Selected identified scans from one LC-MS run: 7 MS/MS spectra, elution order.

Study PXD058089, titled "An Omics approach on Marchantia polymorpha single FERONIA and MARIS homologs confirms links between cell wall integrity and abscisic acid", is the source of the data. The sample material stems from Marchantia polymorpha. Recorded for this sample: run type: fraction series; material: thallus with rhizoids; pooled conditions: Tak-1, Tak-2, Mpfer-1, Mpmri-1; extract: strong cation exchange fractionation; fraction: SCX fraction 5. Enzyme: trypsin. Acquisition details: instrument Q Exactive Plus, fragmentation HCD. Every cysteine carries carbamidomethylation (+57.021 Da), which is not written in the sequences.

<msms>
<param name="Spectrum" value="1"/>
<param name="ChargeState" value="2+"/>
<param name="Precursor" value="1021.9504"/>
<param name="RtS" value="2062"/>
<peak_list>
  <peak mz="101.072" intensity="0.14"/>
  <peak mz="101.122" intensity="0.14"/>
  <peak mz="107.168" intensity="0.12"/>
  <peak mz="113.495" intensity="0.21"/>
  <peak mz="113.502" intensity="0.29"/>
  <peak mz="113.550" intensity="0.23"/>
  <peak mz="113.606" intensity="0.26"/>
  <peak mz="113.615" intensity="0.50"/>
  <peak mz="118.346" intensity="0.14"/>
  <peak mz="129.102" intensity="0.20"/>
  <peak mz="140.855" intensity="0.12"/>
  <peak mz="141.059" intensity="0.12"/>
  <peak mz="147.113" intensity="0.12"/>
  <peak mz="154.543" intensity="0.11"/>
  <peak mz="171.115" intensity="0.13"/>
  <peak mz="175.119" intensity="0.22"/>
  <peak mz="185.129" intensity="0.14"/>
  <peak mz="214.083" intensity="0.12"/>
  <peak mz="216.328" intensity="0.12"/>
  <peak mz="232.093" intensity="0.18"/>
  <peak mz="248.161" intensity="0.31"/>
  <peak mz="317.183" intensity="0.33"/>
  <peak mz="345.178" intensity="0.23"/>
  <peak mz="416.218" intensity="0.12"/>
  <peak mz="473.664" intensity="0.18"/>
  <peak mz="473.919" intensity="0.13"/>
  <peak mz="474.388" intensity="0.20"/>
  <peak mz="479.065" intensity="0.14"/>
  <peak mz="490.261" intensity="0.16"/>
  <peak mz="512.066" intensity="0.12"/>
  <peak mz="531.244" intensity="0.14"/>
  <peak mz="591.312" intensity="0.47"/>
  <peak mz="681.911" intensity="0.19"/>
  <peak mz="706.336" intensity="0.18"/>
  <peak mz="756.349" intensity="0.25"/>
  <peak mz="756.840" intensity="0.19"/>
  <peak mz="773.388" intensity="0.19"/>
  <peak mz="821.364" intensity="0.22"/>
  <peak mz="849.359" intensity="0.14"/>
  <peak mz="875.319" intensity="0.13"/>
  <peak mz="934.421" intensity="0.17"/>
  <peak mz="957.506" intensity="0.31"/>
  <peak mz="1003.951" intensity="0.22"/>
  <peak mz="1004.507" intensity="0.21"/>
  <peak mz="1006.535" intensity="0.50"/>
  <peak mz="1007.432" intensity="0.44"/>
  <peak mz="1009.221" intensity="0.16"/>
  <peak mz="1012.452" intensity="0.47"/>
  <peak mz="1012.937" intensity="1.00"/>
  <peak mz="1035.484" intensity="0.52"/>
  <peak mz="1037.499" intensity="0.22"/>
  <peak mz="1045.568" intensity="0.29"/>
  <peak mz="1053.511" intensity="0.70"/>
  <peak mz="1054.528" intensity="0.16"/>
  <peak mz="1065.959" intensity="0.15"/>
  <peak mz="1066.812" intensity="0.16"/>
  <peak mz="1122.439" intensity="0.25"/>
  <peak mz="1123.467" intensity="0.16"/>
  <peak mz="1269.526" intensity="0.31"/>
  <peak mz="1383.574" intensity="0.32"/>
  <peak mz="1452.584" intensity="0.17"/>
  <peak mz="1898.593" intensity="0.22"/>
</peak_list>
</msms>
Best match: SSGIADKNFDGEDDTNQTK as its M+1 isotope
Confidence in the match: firm, 99%
Bond coverage: 15 of 18
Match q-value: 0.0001
Explained peaks: 101.072 -> Imm-Q | 129.102 -> y1-H2O | 147.113 -> y1 | 171.115 -> GI internal | 185.129 -> IA internal | 214.083 -> b3-H2O | 232.093 -> b3 | 248.161 -> y2 | 317.183 -> a4 | 345.178 -> b4 | 416.218 -> b5 | 490.261 -> y4 | 531.244 -> b6 | 591.312 -> y5 | 706.336 -> y6 | 756.349 -> y13^2 | 773.388 -> b8 | 821.364 -> y7 | 849.359 -> y15^2 | 934.421 -> y17^2 | 1007.432 -> y9 | 1012.452 -> parent-H2O^2 | 1012.937 -> parent-NH3^2 | 1035.484 -> b10 | 1122.439 -> y10 | 1269.526 -> y11 | 1383.574 -> y12

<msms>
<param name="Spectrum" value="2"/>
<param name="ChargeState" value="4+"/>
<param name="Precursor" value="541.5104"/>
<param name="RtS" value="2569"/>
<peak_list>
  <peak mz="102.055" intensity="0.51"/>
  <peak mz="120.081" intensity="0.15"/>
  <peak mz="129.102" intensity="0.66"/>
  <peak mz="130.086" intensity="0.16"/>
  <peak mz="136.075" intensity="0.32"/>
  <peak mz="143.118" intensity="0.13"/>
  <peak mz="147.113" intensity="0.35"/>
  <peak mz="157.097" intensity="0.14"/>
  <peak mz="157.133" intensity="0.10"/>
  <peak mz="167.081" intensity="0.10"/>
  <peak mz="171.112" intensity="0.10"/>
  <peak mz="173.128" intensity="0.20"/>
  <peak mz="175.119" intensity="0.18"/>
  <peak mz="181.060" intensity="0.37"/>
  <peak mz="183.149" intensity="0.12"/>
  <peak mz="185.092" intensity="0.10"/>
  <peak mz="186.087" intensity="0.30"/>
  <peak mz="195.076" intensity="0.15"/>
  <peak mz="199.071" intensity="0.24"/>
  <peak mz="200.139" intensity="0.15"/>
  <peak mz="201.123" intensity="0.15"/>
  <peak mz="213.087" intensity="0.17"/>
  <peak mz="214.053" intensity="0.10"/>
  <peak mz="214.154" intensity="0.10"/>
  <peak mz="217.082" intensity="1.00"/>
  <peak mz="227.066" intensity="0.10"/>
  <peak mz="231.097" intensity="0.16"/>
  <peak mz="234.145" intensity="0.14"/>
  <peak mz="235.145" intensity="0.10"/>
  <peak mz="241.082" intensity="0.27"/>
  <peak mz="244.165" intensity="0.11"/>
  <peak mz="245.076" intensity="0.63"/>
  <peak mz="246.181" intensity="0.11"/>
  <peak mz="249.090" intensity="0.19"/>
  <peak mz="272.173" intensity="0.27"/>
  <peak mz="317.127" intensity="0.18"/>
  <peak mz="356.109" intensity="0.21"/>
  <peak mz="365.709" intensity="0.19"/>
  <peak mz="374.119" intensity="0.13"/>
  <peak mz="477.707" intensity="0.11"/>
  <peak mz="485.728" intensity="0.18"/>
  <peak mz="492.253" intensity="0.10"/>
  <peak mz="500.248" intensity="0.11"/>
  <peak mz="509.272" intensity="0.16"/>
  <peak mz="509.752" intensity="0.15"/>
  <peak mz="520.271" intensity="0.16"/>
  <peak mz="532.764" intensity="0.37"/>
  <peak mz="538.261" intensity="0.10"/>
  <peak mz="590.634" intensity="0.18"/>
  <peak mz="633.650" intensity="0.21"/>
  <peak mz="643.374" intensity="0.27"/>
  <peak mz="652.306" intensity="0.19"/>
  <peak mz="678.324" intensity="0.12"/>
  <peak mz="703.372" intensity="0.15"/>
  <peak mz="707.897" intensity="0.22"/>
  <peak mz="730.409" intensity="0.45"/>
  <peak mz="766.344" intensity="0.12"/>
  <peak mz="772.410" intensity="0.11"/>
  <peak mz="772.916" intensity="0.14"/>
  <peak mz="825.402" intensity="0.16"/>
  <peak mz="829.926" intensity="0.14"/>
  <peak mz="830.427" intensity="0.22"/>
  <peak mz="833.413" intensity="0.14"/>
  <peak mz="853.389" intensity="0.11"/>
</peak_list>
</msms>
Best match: DEEEDEEAEVKKPLTGGASK as its M+2 isotope
Confidence in the match: firm, 99%
Bond coverage: 9 of 19
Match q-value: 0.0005
Explained peaks: 102.055 -> Imm-E | 129.102 -> y1-H2O | 130.086 -> y1-NH3 | 147.113 -> y1 | 186.087 -> GGA internal | 217.082 -> a2 | 227.066 -> b2-H2O | 234.145 -> y2 | 245.076 -> b2 | 356.109 -> b3-H2O | 365.709 -> y8^2 | 374.119 -> b3 | 520.271 -> y6 | 643.374 -> y13^2 | 707.897 -> y14^2 | 730.409 -> y8 | 829.926 -> y16^2 | 830.427 -> y16^2 isotope

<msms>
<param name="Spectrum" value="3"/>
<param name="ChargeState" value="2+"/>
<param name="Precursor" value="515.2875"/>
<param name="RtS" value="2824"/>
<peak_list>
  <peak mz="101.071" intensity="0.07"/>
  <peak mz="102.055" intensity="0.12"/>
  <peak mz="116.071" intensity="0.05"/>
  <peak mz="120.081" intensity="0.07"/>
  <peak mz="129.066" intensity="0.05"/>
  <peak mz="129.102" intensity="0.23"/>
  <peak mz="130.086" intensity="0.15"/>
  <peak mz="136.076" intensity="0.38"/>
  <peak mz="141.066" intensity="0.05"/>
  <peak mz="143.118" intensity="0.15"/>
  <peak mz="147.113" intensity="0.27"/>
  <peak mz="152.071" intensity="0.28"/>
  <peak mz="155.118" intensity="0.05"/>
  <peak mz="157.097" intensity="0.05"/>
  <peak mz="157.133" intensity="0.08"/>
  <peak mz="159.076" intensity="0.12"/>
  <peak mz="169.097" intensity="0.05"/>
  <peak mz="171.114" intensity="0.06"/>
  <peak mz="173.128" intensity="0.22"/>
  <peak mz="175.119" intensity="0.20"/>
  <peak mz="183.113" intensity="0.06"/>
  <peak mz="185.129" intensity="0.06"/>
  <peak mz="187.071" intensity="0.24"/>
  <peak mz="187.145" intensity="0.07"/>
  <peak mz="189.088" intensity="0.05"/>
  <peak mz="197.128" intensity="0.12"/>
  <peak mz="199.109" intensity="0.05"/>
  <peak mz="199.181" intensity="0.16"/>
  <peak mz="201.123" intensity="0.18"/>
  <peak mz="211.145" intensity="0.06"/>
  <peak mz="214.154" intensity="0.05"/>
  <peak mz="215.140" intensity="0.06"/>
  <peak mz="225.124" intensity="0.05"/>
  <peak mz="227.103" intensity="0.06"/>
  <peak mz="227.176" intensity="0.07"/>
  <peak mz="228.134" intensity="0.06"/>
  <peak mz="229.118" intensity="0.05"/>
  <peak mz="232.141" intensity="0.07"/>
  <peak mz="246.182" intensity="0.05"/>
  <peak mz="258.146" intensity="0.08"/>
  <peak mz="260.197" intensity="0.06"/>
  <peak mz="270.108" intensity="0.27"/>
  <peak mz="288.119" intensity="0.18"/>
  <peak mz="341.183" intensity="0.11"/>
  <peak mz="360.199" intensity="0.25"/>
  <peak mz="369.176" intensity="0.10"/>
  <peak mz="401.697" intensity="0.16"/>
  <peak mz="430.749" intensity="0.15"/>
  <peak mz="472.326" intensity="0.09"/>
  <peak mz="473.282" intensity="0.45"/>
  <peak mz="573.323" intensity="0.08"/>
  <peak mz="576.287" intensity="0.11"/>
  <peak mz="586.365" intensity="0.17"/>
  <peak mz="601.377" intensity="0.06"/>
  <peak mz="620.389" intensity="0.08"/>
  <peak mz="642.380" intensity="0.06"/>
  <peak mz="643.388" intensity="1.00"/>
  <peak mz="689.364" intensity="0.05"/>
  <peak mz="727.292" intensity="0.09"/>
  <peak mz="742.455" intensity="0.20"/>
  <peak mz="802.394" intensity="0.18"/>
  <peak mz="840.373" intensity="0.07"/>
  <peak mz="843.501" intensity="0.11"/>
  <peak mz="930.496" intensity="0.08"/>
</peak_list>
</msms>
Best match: GQ[Deamidated]TVGIIGAGR
Confidence in the match: firm, 98%
Bond coverage: 8 of 10
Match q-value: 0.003
Explained peaks: 159.076 -> a2 | 175.119 -> y1 | 187.071 -> b2 | 232.141 -> y2 | 258.146 -> TVG internal | 270.108 -> b3-H2O | 288.119 -> b3 | 360.199 -> y4 | 369.176 -> b4-H2O | 473.282 -> y5 | 586.365 -> y6 | 643.388 -> y7 | 742.455 -> y8 | 843.501 -> y9

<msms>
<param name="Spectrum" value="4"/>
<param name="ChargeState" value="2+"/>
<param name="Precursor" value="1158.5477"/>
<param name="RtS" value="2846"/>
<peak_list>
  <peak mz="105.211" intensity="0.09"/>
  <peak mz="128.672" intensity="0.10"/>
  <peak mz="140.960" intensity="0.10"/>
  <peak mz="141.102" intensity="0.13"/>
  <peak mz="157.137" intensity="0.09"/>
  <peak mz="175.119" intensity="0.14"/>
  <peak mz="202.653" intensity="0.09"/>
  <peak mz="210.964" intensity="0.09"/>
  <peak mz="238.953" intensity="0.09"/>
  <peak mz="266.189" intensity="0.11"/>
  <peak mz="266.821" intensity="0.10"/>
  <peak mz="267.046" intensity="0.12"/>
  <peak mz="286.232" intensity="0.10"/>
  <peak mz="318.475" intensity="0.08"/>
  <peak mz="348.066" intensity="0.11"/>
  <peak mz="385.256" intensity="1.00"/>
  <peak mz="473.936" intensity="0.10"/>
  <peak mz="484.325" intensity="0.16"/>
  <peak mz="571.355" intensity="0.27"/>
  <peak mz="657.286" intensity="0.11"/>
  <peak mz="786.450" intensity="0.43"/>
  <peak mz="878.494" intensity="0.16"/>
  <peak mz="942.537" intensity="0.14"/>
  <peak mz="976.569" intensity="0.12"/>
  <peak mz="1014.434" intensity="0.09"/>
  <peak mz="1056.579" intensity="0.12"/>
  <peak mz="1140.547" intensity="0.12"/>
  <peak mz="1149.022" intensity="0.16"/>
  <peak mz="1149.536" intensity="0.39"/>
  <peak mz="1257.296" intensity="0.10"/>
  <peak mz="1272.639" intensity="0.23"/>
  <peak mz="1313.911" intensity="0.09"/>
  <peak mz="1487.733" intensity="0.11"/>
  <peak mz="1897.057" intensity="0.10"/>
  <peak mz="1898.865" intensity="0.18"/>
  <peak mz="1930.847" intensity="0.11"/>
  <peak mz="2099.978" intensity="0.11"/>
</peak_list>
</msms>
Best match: APSGTENGNSQSENGVSQSVPLR as its M+1 isotope
Confidence in the match: good, 90%
Bond coverage: 10 of 22
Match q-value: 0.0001
Explained peaks: 141.102 -> a2 | 175.119 -> y1 | 385.256 -> y3 | 484.325 -> y4 | 571.355 -> y5 | 657.286 -> b7 | 786.450 -> y7 | 942.537 -> y9 | 1056.579 -> y10 | 1149.536 -> parent-NH3^2 | 1272.639 -> y12 | 1487.733 -> y14 | 1930.847 -> b20

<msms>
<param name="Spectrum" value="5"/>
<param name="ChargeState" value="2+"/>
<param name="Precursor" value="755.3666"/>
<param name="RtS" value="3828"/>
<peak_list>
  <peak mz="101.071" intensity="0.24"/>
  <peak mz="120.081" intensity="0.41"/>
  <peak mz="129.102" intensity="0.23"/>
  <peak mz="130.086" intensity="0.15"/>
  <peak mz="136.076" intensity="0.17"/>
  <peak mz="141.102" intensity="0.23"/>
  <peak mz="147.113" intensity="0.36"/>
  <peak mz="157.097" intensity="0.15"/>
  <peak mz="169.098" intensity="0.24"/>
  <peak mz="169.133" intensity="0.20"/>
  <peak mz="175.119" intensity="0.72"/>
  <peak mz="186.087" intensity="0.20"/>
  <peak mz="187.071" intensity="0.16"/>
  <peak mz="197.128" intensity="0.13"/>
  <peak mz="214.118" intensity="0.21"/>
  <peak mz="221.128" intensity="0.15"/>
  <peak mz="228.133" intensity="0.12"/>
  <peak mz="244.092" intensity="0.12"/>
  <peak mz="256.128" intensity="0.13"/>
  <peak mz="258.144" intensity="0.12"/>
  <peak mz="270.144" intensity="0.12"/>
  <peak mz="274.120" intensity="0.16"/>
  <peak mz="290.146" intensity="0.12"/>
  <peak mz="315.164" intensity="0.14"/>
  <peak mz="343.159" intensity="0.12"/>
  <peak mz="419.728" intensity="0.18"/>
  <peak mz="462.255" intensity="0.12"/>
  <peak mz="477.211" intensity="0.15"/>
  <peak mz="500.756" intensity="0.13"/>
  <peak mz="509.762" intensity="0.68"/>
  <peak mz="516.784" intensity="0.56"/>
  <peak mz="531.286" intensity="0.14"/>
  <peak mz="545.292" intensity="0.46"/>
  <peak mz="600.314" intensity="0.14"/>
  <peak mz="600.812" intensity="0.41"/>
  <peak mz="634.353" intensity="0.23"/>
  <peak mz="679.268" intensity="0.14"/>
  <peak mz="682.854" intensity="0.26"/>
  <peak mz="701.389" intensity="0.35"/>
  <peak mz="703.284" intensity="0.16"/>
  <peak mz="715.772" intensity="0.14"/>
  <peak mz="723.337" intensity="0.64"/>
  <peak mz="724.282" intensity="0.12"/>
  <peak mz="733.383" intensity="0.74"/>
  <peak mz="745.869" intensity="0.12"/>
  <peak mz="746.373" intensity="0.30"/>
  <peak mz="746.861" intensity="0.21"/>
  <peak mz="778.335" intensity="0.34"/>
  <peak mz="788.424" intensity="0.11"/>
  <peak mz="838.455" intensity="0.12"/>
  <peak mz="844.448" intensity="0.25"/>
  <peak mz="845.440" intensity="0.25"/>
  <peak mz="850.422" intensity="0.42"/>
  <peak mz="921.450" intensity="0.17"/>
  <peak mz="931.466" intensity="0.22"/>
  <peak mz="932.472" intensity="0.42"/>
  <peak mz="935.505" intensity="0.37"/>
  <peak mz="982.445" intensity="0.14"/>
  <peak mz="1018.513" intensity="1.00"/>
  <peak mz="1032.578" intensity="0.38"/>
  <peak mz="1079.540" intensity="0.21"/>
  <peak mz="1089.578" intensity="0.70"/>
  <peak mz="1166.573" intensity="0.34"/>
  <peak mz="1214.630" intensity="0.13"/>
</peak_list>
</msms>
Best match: VGGESFSGPIDSVEK as its M+2 isotope
Confidence in the match: good, 85%
Bond coverage: 6 of 14
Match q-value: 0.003
Explained peaks: 120.081 -> Imm-F | 129.102 -> a2 | 130.086 -> y1-NH3 | 147.113 -> y1 | 157.097 -> b2 | 214.118 -> b3 | 258.144 -> y2-H2O | 315.164 -> a4 | 343.159 -> b4 | 462.255 -> y4 | 844.448 -> y8

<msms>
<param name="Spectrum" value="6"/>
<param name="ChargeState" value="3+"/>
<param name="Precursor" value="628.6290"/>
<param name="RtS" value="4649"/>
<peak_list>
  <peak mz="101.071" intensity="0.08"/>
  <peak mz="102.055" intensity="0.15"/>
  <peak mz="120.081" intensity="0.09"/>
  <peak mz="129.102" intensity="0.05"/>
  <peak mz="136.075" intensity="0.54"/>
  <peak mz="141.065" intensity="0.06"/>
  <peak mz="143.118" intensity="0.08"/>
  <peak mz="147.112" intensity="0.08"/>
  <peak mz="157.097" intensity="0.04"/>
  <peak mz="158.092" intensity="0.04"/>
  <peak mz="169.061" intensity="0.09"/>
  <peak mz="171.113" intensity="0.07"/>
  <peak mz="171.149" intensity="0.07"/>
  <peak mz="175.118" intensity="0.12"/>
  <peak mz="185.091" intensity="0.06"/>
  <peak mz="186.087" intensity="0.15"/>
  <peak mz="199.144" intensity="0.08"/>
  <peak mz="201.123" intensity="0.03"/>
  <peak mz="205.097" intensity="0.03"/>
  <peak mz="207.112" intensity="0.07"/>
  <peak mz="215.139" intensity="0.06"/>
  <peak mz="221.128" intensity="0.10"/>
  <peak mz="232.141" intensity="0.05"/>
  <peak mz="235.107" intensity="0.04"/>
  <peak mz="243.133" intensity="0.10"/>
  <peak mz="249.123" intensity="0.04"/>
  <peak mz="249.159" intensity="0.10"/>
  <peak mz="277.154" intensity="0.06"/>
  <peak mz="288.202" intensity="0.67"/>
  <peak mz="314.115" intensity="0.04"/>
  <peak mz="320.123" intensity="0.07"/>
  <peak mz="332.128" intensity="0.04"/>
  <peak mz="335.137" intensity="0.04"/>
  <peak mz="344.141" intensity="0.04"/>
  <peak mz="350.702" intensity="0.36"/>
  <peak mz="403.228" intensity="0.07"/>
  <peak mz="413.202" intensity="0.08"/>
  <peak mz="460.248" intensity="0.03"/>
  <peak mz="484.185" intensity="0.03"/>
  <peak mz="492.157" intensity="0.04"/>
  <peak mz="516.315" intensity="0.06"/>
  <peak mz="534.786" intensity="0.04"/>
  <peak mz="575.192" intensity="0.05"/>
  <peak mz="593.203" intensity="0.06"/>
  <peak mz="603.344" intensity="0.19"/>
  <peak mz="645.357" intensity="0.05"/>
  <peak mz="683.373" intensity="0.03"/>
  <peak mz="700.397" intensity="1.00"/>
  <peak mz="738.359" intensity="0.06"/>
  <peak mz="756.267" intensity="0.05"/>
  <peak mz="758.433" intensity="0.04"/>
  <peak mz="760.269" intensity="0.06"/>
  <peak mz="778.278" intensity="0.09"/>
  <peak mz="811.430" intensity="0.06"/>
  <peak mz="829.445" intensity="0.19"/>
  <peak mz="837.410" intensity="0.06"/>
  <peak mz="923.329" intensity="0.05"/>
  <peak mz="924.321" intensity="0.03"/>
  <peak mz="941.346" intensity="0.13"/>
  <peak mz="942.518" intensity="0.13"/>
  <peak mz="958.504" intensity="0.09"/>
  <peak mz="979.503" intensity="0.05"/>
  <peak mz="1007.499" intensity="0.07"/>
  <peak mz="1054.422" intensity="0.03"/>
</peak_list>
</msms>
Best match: ANPSM[Oxidation]CTYLEPSLDIR as its M+1 isotope
Confidence in the match: good, 95%
Bond coverage: 10 of 15
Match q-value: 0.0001
Explained peaks: 102.055 -> Imm-E | 136.075 -> Imm-Y | 157.097 -> PS-CO internal | 158.092 -> a2 | 169.061 -> b2-NH3 | 175.118 -> y1 | 185.091 -> PS internal | 186.087 -> b2 | 201.123 -> SL internal | 215.139 -> LE-CO internal | 243.133 -> LE internal | 249.159 -> YL-CO internal | 277.154 -> YL internal | 288.202 -> y2 | 314.115 -> PSM[Oxidation]-H2O internal | 332.128 -> PSM[Oxidation] internal | 350.702 -> y6^2 | 403.228 -> y3 | 413.202 -> PSLD internal | 492.157 -> PSM[Oxidation]C internal | 516.315 -> y4 | 593.203 -> PSM[Oxidation]CT internal | 603.344 -> y5 | 683.373 -> y6-NH3 | 700.397 -> y6 | 756.267 -> PSM[Oxidation]CTY internal | 760.269 -> b7-H2O | 778.278 -> b7 | 811.430 -> y7-H2O | 829.445 -> y7 | 923.329 -> b8-H2O | 924.321 -> b8-NH3 | 941.346 -> b8 | 942.518 -> y8 | 1054.422 -> b9

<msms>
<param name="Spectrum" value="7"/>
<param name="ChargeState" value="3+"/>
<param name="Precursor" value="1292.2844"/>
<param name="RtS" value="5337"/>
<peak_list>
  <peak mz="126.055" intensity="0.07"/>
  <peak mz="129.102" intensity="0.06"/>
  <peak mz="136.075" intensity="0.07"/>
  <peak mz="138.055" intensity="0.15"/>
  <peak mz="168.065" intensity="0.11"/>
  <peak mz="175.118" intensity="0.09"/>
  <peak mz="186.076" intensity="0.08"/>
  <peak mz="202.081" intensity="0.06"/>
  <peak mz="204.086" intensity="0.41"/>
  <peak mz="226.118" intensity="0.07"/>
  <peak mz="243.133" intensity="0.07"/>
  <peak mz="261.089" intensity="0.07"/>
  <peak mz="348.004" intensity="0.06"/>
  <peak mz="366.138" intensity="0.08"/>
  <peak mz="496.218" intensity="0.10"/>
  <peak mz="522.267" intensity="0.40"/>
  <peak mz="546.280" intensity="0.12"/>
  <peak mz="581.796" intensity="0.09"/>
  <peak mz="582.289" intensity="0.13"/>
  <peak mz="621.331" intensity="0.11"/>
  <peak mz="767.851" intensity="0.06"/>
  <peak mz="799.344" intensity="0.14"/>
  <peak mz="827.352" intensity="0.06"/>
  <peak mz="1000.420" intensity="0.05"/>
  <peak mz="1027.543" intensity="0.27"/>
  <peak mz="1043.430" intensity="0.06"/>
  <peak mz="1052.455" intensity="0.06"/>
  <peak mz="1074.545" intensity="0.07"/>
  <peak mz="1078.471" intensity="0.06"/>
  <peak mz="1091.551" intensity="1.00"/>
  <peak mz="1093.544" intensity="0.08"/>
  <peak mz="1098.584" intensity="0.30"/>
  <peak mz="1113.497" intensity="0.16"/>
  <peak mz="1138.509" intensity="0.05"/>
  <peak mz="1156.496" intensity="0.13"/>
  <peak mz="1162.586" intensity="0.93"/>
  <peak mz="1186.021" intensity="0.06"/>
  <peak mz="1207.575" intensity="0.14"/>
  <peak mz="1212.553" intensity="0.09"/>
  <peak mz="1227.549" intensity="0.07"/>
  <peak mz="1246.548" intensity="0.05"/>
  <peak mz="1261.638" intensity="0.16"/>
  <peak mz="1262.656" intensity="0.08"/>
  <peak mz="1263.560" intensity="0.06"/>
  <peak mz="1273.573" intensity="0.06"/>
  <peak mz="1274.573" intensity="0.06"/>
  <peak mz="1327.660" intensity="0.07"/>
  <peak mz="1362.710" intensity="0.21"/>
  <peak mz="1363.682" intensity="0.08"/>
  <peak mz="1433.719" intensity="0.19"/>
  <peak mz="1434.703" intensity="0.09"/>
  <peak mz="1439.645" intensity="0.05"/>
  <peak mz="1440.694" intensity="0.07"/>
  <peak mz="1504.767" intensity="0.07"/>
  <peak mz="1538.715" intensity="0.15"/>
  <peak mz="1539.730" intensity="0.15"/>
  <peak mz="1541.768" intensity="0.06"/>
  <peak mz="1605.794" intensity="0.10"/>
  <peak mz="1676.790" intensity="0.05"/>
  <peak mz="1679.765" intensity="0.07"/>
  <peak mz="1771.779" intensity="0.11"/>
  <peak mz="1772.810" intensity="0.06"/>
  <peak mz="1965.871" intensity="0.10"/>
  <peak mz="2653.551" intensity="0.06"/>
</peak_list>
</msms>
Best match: GEYSYNLTDIPDKDDDISNITAATVAPTGNLLSM[Oxidation]SR as its M+1 isotope
Confidence in the match: good, 85%
Bond coverage: 14 of 35
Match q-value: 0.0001
Explained peaks: 136.075 -> Imm-Y | 175.118 -> y1 | 202.081 -> SN internal | 496.218 -> y4 | 546.280 -> y10^2 | 581.796 -> y11^2 | 827.352 -> b7 | 1027.543 -> y10-CH4SO | 1043.430 -> b9 | 1074.545 -> y21^2 | 1078.471 -> b19^2 | 1091.551 -> y10 | 1098.584 -> y11-CH4SO | 1138.509 -> b10-H2O | 1156.496 -> b10 | 1162.586 -> y11 | 1212.553 -> b22-NH3^2 | 1261.638 -> y12 | 1362.710 -> y13 | 1433.719 -> y14 | 1440.694 -> b27^2 | 1504.767 -> y15